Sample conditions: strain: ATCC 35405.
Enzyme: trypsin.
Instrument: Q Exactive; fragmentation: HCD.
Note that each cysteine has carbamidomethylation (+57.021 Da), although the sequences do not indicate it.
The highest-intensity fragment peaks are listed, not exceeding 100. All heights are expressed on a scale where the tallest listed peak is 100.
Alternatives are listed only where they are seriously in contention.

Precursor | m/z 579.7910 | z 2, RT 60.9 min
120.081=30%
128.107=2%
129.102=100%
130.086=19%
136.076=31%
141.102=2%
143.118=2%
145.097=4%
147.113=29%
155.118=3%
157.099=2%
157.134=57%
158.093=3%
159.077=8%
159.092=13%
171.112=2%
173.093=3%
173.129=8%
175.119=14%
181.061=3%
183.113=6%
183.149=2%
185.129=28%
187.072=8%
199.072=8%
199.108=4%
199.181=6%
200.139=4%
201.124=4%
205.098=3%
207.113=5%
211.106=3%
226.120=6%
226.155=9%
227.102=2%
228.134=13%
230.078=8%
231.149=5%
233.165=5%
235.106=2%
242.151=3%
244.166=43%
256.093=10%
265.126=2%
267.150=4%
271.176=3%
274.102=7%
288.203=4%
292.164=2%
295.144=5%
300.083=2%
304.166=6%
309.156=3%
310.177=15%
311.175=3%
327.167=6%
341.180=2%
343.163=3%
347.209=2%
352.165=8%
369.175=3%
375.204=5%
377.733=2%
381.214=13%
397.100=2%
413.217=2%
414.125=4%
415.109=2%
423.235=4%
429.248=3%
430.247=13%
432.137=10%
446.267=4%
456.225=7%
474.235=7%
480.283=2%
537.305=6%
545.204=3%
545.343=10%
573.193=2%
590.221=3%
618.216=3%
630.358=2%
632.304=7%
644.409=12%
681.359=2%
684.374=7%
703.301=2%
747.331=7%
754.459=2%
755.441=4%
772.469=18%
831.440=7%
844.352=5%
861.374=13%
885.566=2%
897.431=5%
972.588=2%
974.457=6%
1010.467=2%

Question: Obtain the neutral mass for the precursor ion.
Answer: With 1.00728 as the proton mass, (m/z − 1.00728) × 2 = 1157.567 Da.

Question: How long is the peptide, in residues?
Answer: Residue count: 10.

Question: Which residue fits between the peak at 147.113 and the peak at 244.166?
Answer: The residue matching the gap of 97.053 is proline (P), residue mass 97.053.

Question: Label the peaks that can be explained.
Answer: y1 +K (147.113), y2 +P (244.166), y3 +W (430.247), y5 +SD (632.304), y6 +D (747.331), y7 +N (861.374), y8 +L (974.457), b2 +AL (185.129), y1-H2O (129.102), y1-NH3 (130.086), y2-H2O (226.155), y3-NH3 (413.217), y7-NH3 (844.352), a2 (157.134), int LND (343.163), int NDSD (432.137), imm(W) (159.092)

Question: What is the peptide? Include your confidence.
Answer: ALLNDSDWPK
Estimated confidence: 90%

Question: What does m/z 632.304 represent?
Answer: m/z 632.304 = y5; the last 5 residues (SDWPK), charge 1+.